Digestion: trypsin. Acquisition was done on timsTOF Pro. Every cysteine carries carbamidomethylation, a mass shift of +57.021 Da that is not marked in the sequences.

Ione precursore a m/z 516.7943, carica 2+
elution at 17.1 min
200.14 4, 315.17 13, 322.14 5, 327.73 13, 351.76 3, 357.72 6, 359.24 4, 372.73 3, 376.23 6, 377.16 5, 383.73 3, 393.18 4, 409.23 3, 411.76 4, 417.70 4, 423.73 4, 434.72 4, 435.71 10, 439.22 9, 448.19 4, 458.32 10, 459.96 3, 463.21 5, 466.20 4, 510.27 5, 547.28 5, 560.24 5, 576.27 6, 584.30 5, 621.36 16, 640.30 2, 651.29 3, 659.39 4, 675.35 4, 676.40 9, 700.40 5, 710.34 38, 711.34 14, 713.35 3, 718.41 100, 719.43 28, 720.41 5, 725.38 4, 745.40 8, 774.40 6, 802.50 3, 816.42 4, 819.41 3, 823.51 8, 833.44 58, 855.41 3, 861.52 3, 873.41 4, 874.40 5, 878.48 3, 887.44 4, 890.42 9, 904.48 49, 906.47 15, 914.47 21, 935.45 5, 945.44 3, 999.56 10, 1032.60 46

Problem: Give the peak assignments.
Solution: y_5 621.36, y_6 +P 718.41, y_7 +D 833.44, y_8 +A 904.48, b_3 +KAD 315.17, y_7-17 816.42, y_8-17 887.44

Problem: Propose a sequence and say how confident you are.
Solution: KADPYVIAR
Confidence in the match: 99%

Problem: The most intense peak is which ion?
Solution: The peak at m/z 718.41 belongs to y_6, i.e. the last 6 residues (PYVIAR), charge 1+.

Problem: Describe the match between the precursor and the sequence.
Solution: Taking 516.7955 as the calculated m/z, the error equals -2.3 ppm.